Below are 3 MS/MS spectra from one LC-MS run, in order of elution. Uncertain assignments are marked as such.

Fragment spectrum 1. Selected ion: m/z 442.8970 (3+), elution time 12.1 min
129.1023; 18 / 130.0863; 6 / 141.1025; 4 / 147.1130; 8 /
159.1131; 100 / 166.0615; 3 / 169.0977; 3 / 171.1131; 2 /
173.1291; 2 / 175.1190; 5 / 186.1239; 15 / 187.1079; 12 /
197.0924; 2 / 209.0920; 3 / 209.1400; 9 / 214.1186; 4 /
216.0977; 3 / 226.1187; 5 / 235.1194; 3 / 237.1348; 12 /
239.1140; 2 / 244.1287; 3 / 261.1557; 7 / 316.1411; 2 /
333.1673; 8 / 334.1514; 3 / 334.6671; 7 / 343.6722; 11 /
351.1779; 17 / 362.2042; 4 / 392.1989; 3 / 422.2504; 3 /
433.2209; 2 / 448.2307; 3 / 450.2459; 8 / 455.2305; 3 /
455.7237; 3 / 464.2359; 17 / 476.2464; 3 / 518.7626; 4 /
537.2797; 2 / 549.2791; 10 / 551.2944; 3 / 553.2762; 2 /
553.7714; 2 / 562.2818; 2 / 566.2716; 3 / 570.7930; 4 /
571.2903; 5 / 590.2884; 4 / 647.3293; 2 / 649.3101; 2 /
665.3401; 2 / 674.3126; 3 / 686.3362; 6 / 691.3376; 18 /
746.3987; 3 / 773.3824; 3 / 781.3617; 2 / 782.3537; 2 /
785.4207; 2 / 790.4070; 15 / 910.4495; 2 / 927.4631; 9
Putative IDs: {"SVNVHVTNNTNK": "99%"}
Peak annotations:
129.1023; 18 y_1-H2O / 130.0863; 6 y_1-NH3 / 141.1025; 4 ? / 147.1130; 8 y_1 /
159.1131; 100 a_2 / 166.0615; 3 ? / 169.0977; 3 b_2-H2O / 171.1131; 2 ? /
173.1291; 2 ? / 175.1190; 5 ? / 186.1239; 15 int(VN-CO) / 187.1079; 12 b_2 /
197.0924; 2 ? / 209.0920; 3 ? / 209.1400; 9 int(VH-CO) / 214.1186; 4 int(VN) /
216.0977; 3 int(TN) / 226.1187; 5 ? / 235.1194; 3 ? / 237.1348; 12 int(VH) /
239.1140; 2 ? / 244.1287; 3 y_2-NH3 / 261.1557; 7 y_2 / 316.1411; 2 ? /
333.1673; 8 ? / 334.1514; 3 ? / 334.6671; 7 ? / 343.6722; 11 ? /
351.1779; 17 int(NVH) / 362.2042; 4 y_3 / 392.1989; 3 ? / 422.2504; 3 ? /
433.2209; 2 ? / 448.2307; 3 ? / 450.2459; 8 int(VNVH) / 455.2305; 3 y_8-H2O^2+ /
455.7237; 3 y_8-NH3^2+ / 464.2359; 17 y_8^2+ / 476.2464; 3 y_4 / 518.7626; 4 ? /
537.2797; 2 b_5 / 549.2791; 10 ? / 551.2944; 3 ? / 553.2762; 2 ? /
553.7714; 2 ? / 562.2818; 2 y_10-NH3^2+ / 566.2716; 3 ? / 570.7930; 4 y_10^2+ /
571.2903; 5 y_10^2+ M+1 / 590.2884; 4 y_5 / 647.3293; 2 ? / 649.3101; 2 ? /
665.3401; 2 ? / 674.3126; 3 y_6-NH3 / 686.3362; 6 ? / 691.3376; 18 y_6 /
746.3987; 3 ? / 773.3824; 3 y_7-NH3 / 781.3617; 2 ? / 782.3537; 2 ? /
785.4207; 2 ? / 790.4070; 15 y_7 / 910.4495; 2 ? / 927.4631; 9 y_8

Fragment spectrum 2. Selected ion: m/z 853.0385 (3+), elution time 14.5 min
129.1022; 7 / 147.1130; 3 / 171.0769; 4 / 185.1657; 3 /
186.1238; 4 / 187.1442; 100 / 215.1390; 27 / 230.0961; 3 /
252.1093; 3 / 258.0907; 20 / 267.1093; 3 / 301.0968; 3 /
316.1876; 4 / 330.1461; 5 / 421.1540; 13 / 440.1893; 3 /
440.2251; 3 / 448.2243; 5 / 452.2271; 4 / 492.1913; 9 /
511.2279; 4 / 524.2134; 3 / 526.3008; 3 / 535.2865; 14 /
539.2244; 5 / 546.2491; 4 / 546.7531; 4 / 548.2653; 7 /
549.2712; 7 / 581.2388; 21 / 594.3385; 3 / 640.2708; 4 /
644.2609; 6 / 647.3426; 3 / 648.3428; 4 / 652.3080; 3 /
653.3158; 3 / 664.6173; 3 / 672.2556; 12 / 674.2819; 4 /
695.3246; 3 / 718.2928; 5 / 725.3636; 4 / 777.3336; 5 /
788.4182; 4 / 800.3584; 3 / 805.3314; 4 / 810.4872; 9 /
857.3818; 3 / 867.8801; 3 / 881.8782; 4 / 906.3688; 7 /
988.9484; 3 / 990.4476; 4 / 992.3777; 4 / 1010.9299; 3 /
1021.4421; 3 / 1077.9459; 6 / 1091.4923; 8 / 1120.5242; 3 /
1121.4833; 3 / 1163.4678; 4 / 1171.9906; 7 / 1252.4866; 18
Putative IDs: {"TLTSGGHAEHEGKPYC(+57.02)NHPC(+57.02)YAA": "90%"}
Peak annotations:
129.1022; 7 ? / 147.1130; 3 ? / 171.0769; 4 ? / 185.1657; 3 ? /
186.1238; 4 int(GK) / 187.1442; 100 a_2 / 215.1390; 27 b_2 / 230.0961; 3 int(PC(+57.02)-CO) /
252.1093; 3 int(NH) / 258.0907; 20 int(PC(+57.02)) / 267.1093; 3 int(EH) / 301.0968; 3 ? /
316.1876; 4 b_3 / 330.1461; 5 ? / 421.1540; 13 int(PYC(+57.02)) / 440.1893; 3 ? /
440.2251; 3 ? / 448.2243; 5 ? / 452.2271; 4 int(HEGK) / 492.1913; 9 int(PC(+57.02)YA) /
511.2279; 4 ? / 524.2134; 3 ? / 526.3008; 3 ? / 535.2865; 14 ? /
539.2244; 5 ? / 546.2491; 4 ? / 546.7531; 4 ? / 548.2653; 7 ? /
549.2712; 7 ? / 581.2388; 21 y_5 / 594.3385; 3 ? / 640.2708; 4 ? /
644.2609; 6 ? / 647.3426; 3 ? / 648.3428; 4 ? / 652.3080; 3 ? /
653.3158; 3 b_13^2+ / 664.6173; 3 ? / 672.2556; 12 int(PYC(+57.02)NH) / 674.2819; 4 ? /
695.3246; 3 ? / 718.2928; 5 y_6 / 725.3636; 4 b_8 / 777.3336; 5 ? /
788.4182; 4 ? / 800.3584; 3 ? / 805.3314; 4 ? / 810.4872; 9 ? /
857.3818; 3 ? / 867.8801; 3 ? / 881.8782; 4 ? / 906.3688; 7 ? /
988.9484; 3 b_18^2+ / 990.4476; 4 ? / 992.3777; 4 y_8 / 1010.9299; 3 ? /
1021.4421; 3 ? / 1077.9459; 6 y_19^2+ / 1091.4923; 8 ? / 1120.5242; 3 b_11 /
1121.4833; 3 y_20^2+ / 1163.4678; 4 y_21-NH3^2+ / 1171.9906; 7 y_21^2+ / 1252.4866; 18 y_10

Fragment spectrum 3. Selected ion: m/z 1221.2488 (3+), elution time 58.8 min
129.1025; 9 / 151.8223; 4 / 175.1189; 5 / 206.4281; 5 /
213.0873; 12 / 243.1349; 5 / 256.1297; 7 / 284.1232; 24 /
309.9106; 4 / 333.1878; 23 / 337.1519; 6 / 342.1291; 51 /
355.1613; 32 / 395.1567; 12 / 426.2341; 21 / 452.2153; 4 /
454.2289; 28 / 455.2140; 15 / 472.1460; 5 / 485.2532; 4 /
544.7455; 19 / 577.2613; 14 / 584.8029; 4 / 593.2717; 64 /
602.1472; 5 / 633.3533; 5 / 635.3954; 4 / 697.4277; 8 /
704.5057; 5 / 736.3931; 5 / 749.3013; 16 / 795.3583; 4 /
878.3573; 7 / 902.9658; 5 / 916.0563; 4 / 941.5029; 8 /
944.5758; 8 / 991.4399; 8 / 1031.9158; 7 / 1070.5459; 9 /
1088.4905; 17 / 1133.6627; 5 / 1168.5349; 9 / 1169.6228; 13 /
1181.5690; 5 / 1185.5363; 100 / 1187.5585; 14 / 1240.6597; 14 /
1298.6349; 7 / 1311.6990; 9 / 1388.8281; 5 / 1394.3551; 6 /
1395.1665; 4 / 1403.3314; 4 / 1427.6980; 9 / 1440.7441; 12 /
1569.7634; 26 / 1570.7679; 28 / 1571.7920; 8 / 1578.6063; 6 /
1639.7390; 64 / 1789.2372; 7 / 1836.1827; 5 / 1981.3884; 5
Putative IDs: {"KLGLGIDEDEVAAEEPN(+0.98)AAVPDEIPPLEGDEDASR": "75%", "KLGLGIDEDEVAAEEPNAAVPDEIPPLEGDEDASR via the M+1 peak": "25%"}
A deamidated peptide is hard to tell from a heavier isotope of the unmodified one.
Peak annotations under the best match:
129.1025; 9 ? / 151.8223; 4 ? / 175.1189; 5 y_1 / 206.4281; 5 ? /
213.0873; 12 int(PN(+0.98)) / 243.1349; 5 int(EI) / 256.1297; 7 ? / 284.1232; 24 int(PN(+0.98)A) /
309.9106; 4 ? / 333.1878; 23 y_3 / 337.1519; 6 ? / 342.1291; 51 int(EPN(+0.98)) /
355.1613; 32 int(PN(+0.98)AA) / 395.1567; 12 ? / 426.2341; 21 ? / 452.2153; 4 ? /
454.2289; 28 int(PN(+0.98)AAV) / 455.2140; 15 int(PDEI) / 472.1460; 5 ? / 485.2532; 4 ? /
544.7455; 19 y_10^2+ / 577.2613; 14 y_5 / 584.8029; 4 ? / 593.2717; 64 y_11^2+ /
602.1472; 5 ? / 633.3533; 5 ? / 635.3954; 4 ? / 697.4277; 8 b_7 /
704.5057; 5 ? / 736.3931; 5 ? / 749.3013; 16 y_7 / 795.3583; 4 ? /
878.3573; 7 y_8 / 902.9658; 5 ? / 916.0563; 4 ? / 941.5029; 8 b_9 /
944.5758; 8 ? / 991.4399; 8 y_9 / 1031.9158; 7 ? / 1070.5459; 9 b_10 /
1088.4905; 17 y_10 / 1133.6627; 5 ? / 1168.5349; 9 y_11-NH3 / 1169.6228; 13 b_11 /
1181.5690; 5 ? / 1185.5363; 100 y_11 / 1187.5585; 14 ? / 1240.6597; 14 b_12 /
1298.6349; 7 y_12 / 1311.6990; 9 b_13 / 1388.8281; 5 ? / 1394.3551; 6 ? /
1395.1665; 4 ? / 1403.3314; 4 ? / 1427.6980; 9 y_13 / 1440.7441; 12 b_14 /
1569.7634; 26 b_15 / 1570.7679; 28 b_15 M+1 / 1571.7920; 8 ? / 1578.6063; 6 ? /
1639.7390; 64 y_15 / 1789.2372; 7 ? / 1836.1827; 5 ? / 1981.3884; 5 ?

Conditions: The specimen is from Homo sapiens. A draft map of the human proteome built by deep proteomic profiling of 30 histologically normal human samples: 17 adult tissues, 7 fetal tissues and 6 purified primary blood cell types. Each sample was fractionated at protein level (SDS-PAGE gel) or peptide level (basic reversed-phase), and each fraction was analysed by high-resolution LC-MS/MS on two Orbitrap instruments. The data were collected using HCD fragmentation.